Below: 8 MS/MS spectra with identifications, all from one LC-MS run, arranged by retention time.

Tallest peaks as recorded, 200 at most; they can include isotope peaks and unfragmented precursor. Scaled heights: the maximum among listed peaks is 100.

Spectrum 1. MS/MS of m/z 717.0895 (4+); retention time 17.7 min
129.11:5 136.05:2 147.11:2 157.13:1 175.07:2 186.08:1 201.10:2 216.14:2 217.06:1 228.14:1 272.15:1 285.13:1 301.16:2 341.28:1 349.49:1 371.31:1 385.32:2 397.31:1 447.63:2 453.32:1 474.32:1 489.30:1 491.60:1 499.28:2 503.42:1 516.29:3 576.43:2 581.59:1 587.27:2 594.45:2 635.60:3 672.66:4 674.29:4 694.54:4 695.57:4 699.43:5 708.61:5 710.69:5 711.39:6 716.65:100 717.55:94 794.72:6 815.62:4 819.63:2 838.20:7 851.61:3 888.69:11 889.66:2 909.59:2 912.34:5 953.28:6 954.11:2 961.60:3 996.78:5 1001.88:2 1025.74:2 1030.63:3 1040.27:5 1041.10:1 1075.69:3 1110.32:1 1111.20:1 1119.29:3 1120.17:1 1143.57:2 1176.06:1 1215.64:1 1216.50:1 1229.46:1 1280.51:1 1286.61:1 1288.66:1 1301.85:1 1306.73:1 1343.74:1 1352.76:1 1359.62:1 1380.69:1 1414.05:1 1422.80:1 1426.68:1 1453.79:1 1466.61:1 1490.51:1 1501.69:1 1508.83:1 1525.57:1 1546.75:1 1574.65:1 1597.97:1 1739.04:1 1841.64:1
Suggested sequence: SQDNALSASSETSSTLAGKGASSDSEHLK
ID confidence: 0.99
Theoretical neutral mass: 2864.3272 Da
Measured neutral mass: 2864.329 Da
Order not shown by the fragments: S1-Q2, D3-A5, S14-L16, G18-K19, G20-S22, S23-E26, H27-L28
Assignments: 129.11 y1-H2O, 147.11 y1, 216.14 b2, 397.31 y3, 499.28 b5-NH3, 516.29 b5, 699.43 b7-NH3, 794.72 y16^2, 815.62 y7, 838.20 y17^2, 888.69 y18^2, 909.59 b19-H2O^2, 953.28 y19^2, 961.60 b10, 996.78 y20^2, 1030.63 y10, 1040.27 y21^2, 1075.69 y22^2, 1110.32 y23-H2O^2, 1119.29 y23^2, 1176.06 y24^2, 1215.64 y12, 1216.50 y12 isotope, 1286.61 y13, 1380.69 y28-H2O^2

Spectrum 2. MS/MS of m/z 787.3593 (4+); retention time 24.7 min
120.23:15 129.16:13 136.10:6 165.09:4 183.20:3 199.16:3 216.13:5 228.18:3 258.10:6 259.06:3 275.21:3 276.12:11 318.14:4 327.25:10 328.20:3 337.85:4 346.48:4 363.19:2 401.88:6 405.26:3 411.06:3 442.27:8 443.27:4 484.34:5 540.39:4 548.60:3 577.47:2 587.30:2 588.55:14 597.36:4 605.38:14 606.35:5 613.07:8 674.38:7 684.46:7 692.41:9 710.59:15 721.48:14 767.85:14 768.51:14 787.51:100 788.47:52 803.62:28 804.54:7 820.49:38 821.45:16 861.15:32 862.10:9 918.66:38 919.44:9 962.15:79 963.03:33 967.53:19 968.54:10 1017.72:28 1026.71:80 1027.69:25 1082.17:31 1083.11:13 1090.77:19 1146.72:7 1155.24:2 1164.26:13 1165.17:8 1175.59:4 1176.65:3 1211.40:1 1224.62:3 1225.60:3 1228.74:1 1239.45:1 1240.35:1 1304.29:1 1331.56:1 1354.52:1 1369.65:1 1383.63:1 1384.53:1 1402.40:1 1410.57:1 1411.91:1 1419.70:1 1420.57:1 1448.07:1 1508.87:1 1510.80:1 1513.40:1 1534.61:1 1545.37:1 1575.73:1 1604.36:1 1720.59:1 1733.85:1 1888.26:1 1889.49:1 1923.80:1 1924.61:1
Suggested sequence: KVVDYSQFQESDDADEDYGRDSGPPAKK
ID confidence: 0.99
Theoretical neutral mass: 3145.4112 Da
Measured neutral mass: 3145.408 Da
Order not shown by the fragments: K1-V2, E16-D17, Y18-D21
Assignments: 120.23 imm. F, 129.16 y1-H2O, 136.10 imm. Y, 228.18 b2, 258.10 y2-NH3, 275.21 y2, 327.25 b3, 346.48 y3, 401.88 b7-H2O^2, 411.06 b7^2, 442.27 b4, 484.34 b8^2, 540.39 y5, 548.60 b9^2, 577.47 a5, 587.30 b5-H2O, 588.55 y11^2, 597.36 y6, 605.38 b5, 606.35 b5 isotope, 613.07 b10^2 or y17^3, 674.38 b6-H2O, 684.46 y7, 692.41 b6, 710.59 y13^2, 721.48 y20-H2O^3, 767.85 y14^2, 803.62 y15^2, 820.49 b7, 821.45 b7 isotope, 861.15 y16^2, 918.66 y17^2, 962.15 y18^2, 967.53 b8, 968.54 b8 isotope, 1017.72 y19-H2O^2, 1026.71 y19^2, 1090.77 y20^2, 1155.24 y21-H2O^2, 1164.26 y21^2, 1175.59 y11, 1176.65 y11 isotope, 1224.62 b10

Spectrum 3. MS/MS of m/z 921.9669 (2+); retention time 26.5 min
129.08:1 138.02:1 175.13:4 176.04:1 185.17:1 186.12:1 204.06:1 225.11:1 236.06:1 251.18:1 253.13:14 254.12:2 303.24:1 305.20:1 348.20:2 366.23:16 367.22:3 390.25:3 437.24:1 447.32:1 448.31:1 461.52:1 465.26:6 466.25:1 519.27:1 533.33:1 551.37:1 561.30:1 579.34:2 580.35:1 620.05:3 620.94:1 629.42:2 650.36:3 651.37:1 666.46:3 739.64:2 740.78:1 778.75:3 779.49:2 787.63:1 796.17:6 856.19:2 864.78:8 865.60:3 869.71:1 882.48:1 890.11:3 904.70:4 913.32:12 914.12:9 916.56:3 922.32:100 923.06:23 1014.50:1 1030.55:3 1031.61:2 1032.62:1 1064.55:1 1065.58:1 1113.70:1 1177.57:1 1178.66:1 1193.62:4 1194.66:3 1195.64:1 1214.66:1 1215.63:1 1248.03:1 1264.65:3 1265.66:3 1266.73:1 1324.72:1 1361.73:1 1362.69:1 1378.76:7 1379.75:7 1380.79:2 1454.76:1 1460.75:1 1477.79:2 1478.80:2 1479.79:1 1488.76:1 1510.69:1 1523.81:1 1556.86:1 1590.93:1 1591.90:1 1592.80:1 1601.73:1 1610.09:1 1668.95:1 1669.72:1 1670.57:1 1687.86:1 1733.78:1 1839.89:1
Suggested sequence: DHLVNAYNHLFESKR
ID confidence: 0.99
Theoretical neutral mass: 1841.9173 Da
Measured neutral mass: 1841.919 Da
Order not shown by the fragments: none
Assignments: 175.13 y1, 225.11 a2, 236.06 b2-NH3, 253.13 b2, 303.24 y2, 348.20 b3-H2O, 366.23 b3, 367.22 b3 isotope, 390.25 y3, 437.24 a4, 447.32 b4-H2O, 465.26 b4, 466.25 b4 isotope, 519.27 y4, 551.37 a5, 561.30 b5-H2O, 579.34 b5, 580.35 b5 isotope, 650.36 b6, 651.37 b6 isotope, 666.46 y5, 739.64 y12^2, 779.49 y6, 796.17 y13^2, 864.78 y14^2, 913.32 parent-H2O^2, 916.56 y7, 1030.55 y8, 1031.61 y8 isotope, 1064.55 b9, 1065.58 b9 isotope, 1177.57 b10, 1178.66 b10 isotope, 1193.62 y9, 1194.66 y9 isotope, 1264.65 y10, 1265.66 y10 isotope, 1324.72 b11, 1361.73 y11-NH3, 1362.69 y11-NH3 isotope, 1378.76 y11, 1379.75 y11 isotope, 1460.75 y12-NH3, 1477.79 y12, 1478.80 y12 isotope, 1523.81 b13-NH3, 1590.93 y13, 1591.90 y13 isotope

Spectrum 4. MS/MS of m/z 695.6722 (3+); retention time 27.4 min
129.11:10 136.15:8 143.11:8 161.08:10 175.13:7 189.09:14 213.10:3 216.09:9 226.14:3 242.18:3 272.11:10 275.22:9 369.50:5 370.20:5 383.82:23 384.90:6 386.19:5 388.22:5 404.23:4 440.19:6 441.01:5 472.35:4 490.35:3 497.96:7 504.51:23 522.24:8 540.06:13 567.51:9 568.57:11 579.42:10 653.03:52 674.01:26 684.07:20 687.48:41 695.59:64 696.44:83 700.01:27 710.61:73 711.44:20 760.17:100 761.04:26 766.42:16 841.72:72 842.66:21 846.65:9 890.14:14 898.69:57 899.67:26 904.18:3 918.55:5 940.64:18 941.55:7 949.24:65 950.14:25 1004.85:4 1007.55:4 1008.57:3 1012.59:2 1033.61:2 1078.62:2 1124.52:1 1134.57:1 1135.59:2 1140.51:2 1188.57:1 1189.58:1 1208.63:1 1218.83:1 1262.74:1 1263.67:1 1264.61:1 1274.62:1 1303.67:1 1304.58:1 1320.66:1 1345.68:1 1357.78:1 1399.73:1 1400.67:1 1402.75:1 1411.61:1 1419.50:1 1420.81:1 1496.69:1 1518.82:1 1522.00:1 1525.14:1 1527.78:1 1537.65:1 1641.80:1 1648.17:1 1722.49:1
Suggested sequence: STTNYVDFYSTKRPSYR
ID confidence: 0.99
Theoretical neutral mass: 2083.9963 Da
Measured neutral mass: 2083.995 Da
Order not shown by the fragments: S1-T2, S10-R13, S15-Y16
Assignments: 136.15 imm. Y, 161.08 a2, 175.13 y1, 189.09 b2, 213.10 y3^2, 272.11 b3-H2O, 386.19 b4-H2O, 404.23 b4, 497.96 y8^2, 522.24 y4, 579.42 y9^2, 653.03 y10^2, 710.61 y11^2, 760.17 y12^2, 841.72 y13^2, 898.69 y14^2, 949.24 y15^2, 1518.82 y12

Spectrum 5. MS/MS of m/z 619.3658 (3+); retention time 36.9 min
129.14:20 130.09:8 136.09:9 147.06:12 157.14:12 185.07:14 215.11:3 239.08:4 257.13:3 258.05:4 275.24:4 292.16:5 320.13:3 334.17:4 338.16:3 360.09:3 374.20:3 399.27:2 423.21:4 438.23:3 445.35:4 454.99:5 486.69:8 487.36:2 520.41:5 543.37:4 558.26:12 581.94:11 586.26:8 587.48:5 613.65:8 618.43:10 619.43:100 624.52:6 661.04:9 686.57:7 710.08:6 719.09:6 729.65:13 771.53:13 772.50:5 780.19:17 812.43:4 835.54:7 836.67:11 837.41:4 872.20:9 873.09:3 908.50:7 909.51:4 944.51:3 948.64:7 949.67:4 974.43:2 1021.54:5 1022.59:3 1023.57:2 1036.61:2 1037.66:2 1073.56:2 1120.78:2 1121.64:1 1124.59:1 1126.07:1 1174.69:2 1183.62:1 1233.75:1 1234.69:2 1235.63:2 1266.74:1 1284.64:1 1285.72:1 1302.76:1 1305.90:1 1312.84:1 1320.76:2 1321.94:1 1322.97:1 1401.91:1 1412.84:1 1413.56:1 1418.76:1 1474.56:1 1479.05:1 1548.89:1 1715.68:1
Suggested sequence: LALTHSLVLHYGLYKK
ID confidence: 0.99
Theoretical neutral mass: 1855.0720 Da
Measured neutral mass: 1855.076 Da
Order not shown by the fragments: Y11-G12
Assignments: 129.14 y1-H2O, 136.09 imm. Y, 147.06 y1, 157.14 a2, 185.07 b2, 257.13 y2-H2O, 275.24 y2, 399.27 b4, 438.23 y3, 454.99 y7^2, 486.69 y12^3, 520.41 y13^3, 543.37 b10^2, 558.26 y14^3, 581.94 y15^3, 613.65 parent-H2O^3, 661.04 y11^2, 710.08 b13^2, 729.65 y12^2, 771.53 y6, 772.50 y6 isotope, 780.19 y13^2, 835.54 b8, 836.67 y14^2, 872.20 y15^2, 908.50 y7, 909.51 y7 isotope, 948.64 b9, 949.67 b9 isotope, 1021.54 y8, 1022.59 y8 isotope, 1120.78 y9, 1121.64 y9 isotope, 1233.75 y10, 1302.76 y11-H2O, 1305.90 b12, 1320.76 y11, 1321.94 y11 isotope, 1418.76 b13

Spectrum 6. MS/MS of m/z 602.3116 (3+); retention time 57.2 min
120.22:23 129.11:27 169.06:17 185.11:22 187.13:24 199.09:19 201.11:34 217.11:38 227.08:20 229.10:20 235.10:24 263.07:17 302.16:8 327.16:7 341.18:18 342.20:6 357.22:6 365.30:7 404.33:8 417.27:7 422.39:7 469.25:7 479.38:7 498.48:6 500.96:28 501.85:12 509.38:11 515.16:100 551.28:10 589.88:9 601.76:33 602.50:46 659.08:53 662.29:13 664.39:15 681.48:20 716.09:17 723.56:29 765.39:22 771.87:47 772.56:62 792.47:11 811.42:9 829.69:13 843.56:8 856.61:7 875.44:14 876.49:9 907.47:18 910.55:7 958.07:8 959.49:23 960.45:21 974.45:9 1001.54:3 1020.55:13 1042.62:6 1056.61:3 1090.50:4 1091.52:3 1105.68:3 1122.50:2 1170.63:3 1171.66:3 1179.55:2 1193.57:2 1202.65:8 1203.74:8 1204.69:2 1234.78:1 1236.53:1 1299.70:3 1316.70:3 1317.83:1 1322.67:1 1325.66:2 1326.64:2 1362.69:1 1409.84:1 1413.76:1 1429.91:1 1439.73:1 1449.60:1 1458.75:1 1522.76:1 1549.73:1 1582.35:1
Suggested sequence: FDPENPQTLRLEFAK
ID confidence: 0.99
Theoretical neutral mass: 1803.9155 Da
Measured neutral mass: 1803.913 Da
Order not shown by the fragments: Q7-L9, R10-E12, F13-K15
Assignments: 120.22 imm. F, 129.11 y1-H2O, 201.11 y2-NH3, 235.10 a2, 263.07 b2, 365.30 y3, 515.16 y13^3, 659.08 y11^2, 723.56 y12^2, 771.87 y13^2, 829.69 y14^2, 959.49 y8-H2O, 1042.62 b9, 1105.68 y9, 1202.65 y10, 1203.74 y10 isotope, 1299.70 y11-NH3, 1316.70 y11, 1317.83 y11 isotope

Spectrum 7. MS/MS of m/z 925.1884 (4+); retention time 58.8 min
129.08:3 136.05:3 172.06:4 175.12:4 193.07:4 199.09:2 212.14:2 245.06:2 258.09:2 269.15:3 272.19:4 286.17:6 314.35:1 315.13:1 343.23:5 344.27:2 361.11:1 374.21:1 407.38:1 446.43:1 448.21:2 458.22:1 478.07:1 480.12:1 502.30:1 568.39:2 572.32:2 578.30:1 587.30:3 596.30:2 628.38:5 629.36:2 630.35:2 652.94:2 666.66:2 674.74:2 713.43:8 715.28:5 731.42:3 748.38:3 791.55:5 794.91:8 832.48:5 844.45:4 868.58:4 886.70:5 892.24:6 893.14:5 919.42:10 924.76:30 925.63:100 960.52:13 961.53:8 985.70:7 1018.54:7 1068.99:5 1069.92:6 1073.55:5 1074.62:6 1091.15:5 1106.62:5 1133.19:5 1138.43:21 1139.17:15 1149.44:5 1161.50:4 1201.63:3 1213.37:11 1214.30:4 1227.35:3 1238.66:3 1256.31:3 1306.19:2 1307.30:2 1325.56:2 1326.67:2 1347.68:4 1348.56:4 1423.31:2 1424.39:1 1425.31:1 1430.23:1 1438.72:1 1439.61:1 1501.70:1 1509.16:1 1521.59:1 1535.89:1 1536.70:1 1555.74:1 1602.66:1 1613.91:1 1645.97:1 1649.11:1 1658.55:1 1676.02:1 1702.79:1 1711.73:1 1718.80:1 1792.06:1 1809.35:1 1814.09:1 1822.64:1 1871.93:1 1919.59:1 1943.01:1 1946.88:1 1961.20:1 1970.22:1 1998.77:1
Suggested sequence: NGNPNGEGLPHWPEYDEKEGYLQIGATTQQAQR
ID confidence: 0.99
Theoretical neutral mass: 3696.7193 Da
Measured neutral mass: 3696.724 Da
Order not shown by the fragments: N1-G2, P4-L9, P10-H11, P13-E17, K18-L22, G25-A26, T28-Q29, A31-Q32
Assignments: 136.05 imm. Y, 172.06 b2, 175.12 y1, 258.09 a3, 269.15 b3-NH3, 286.17 b3, 374.21 y3, 480.12 b5-NH3, 502.30 y4, 713.43 y6-H2O, 731.42 y6, 832.48 y7, 960.52 y9, 961.53 y9 isotope, 1073.55 y10, 1091.15 y19-H2O^2, 1138.43 y30^3, 1201.63 y11, 1213.37 y21^2, 1306.19 y22^2, 1423.31 y24^2, 1792.06 y16

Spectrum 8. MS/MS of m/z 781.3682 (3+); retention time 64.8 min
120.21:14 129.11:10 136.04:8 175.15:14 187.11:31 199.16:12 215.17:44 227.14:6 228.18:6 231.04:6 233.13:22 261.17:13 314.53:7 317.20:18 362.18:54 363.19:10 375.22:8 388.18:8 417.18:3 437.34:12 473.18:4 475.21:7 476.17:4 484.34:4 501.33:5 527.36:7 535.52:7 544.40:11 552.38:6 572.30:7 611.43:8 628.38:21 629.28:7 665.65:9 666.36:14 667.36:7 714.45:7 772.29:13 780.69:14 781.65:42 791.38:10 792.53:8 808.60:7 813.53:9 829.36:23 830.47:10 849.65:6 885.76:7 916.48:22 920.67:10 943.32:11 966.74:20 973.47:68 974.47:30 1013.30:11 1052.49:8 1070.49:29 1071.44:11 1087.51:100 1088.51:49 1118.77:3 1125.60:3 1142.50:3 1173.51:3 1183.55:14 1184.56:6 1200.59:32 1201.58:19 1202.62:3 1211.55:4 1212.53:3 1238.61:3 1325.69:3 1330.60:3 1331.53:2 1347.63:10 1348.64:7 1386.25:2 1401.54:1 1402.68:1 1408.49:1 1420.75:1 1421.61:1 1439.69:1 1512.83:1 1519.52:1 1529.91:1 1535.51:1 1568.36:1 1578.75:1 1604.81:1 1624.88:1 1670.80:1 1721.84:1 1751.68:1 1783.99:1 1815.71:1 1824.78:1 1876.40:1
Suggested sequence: LSGNEATVGNDTLQEVCFTSEK
ID confidence: 0.99
Theoretical neutral mass: 2341.0744 Da
Measured neutral mass: 2341.083 Da
Order not shown by the fragments: L1-E5, T7-V8, D11-T12, Q14-E15, F18-K22
Assignments: 120.21 imm. F, 129.11 y1-H2O, 473.18 a5, 501.33 b5, 572.30 b6, 611.43 y5, 714.45 y6, 772.29 b8, 813.53 y7, 829.36 b9, 830.47 b9 isotope, 885.76 y16^2, 943.32 b10, 1052.49 y9-H2O, 1070.49 y9, 1142.50 b12-NH3, 1183.55 y10, 1184.56 y10 isotope

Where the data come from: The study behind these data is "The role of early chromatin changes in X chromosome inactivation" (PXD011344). The material is from Mus musculus. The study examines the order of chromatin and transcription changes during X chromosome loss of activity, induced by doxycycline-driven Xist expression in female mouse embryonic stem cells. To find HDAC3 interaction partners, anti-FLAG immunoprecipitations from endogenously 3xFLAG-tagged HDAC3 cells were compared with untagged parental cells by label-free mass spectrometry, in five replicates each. The sample: strain: TX1072 female embryonic stem cell line or derived clone; material: embryonic stem cell nuclear extract; extract: anti-FLAG immunoprecipitation, on-bead digest. Cleaved with trypsin. Acquisition: HCD on Orbitrap Fusion. Fragments were measured at unit resolution, so match them within 0.5 m/z.